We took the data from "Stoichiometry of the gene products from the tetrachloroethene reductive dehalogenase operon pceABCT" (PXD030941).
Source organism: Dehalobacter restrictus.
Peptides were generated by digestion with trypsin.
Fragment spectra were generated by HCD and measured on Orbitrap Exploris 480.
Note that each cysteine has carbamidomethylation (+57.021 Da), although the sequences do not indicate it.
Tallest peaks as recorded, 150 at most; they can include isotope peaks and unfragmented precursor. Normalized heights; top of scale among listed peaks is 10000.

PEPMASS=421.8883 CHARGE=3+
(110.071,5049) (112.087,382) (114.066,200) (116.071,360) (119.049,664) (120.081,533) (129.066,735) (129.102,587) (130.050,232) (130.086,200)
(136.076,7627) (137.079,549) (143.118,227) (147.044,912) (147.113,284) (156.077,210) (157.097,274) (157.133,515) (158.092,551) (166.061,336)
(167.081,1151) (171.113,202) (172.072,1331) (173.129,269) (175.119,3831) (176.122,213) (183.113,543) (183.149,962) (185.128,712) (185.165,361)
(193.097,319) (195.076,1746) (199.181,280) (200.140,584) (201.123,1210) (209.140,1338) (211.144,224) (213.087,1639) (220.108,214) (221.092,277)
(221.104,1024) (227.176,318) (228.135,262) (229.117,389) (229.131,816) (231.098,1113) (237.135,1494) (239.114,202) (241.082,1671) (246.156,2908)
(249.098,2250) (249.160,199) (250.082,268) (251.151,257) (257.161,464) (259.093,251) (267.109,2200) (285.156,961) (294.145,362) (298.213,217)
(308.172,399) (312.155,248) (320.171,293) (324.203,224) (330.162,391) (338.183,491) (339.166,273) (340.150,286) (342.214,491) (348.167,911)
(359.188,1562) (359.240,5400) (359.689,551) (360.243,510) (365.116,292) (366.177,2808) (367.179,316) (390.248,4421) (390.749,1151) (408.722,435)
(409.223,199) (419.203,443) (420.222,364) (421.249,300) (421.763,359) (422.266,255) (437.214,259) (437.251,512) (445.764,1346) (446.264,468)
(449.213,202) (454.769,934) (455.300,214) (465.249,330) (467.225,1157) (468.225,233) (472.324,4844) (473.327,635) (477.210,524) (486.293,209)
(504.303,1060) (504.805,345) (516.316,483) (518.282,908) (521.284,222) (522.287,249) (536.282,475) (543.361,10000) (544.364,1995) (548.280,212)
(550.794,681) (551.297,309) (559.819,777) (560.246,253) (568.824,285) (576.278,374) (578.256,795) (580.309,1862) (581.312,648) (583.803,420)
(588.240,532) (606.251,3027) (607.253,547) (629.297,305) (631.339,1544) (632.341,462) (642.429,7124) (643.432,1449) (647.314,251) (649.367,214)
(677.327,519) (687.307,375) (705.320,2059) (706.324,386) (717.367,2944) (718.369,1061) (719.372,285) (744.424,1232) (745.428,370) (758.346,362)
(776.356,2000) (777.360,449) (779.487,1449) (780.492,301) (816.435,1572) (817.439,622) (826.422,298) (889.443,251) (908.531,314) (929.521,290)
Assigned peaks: 175.119 y1 | 467.225 y3 | 580.309 y4 | 717.367 y5 | 359.188 y5^2 | 816.435 y6 | 408.722 y6^2 | 929.521 y7 | 522.287 y8^2 | 550.794 y9^2 | 221.092 b2 | 158.092 y1-NH3 | 449.213 y3-H2O | 193.097 a2 | 285.156 internal-GNI | 110.071 H immonium | 112.087 R-NH3 immonium | 136.076 Y immonium | 137.079 Y immonium 13C | 176.122 y1 13C | 359.689 y5^2 13C | 409.223 y6^2 13C | 468.225 y3 13C | 551.297 y9^2 13C | 581.312 y4 13C | 718.369 y5 13C | 719.372 y5 13C2 | 817.439 y6 13C
Best match: YGNIVHLYER
Est. probability: 0.98
Next best: n/a
Modifications: none | Chemical formula: C58H86N16O16 | Mass error: +1.8 ppm | Share of listed intensity explained: 24% | Cleavages seen: 8 of 9 | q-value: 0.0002 | Organism: Dehalobacter restrictus | Measured neutral mass: 1262.643 Da
Further peaks fit a co-eluting peptide: EEVEHVALLAR (3+), giving 246.156 y2 | 259.093 b2 | 359.240 y3 | 472.324 y4 | 543.361 y5 | 642.429 y6 | 779.487 y7 | 908.531 y8